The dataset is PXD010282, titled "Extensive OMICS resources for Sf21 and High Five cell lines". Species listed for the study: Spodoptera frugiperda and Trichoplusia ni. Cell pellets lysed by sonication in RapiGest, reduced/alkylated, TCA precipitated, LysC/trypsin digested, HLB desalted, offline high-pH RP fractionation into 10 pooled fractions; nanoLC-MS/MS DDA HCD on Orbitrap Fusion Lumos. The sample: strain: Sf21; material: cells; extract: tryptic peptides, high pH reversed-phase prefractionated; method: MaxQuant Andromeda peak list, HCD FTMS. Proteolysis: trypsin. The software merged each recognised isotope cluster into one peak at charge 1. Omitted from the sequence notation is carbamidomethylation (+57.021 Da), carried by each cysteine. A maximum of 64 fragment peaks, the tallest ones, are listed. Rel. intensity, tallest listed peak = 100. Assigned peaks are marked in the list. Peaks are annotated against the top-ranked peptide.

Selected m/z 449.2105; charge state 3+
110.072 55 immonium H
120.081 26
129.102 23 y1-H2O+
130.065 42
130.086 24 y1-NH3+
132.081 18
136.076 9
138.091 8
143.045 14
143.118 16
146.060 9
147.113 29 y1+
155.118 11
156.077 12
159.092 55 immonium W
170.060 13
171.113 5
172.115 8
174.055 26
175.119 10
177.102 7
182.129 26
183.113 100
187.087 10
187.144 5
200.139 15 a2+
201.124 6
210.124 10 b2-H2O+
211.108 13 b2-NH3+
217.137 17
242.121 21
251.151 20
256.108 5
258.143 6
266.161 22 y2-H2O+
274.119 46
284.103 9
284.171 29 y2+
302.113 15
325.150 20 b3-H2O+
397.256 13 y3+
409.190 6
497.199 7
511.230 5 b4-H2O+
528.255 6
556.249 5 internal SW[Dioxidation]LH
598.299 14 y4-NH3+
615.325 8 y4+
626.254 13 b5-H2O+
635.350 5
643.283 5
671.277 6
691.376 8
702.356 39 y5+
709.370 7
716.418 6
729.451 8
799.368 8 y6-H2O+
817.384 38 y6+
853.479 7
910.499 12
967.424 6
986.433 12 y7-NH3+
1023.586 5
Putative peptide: QVDWDSW[Dioxidation]LHK
P(correct): 0.90
Modified residues: dioxidation on W7 | Chemical formula: C61H84N16O19 | Theoretical neutral mass: 1344.6099 Da | Precursor error: -0.1 ppm | Cleavages seen: 6 of 9 | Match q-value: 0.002 | Species: Spodoptera frugiperda | Precursor neutral mass: 1344.610 Da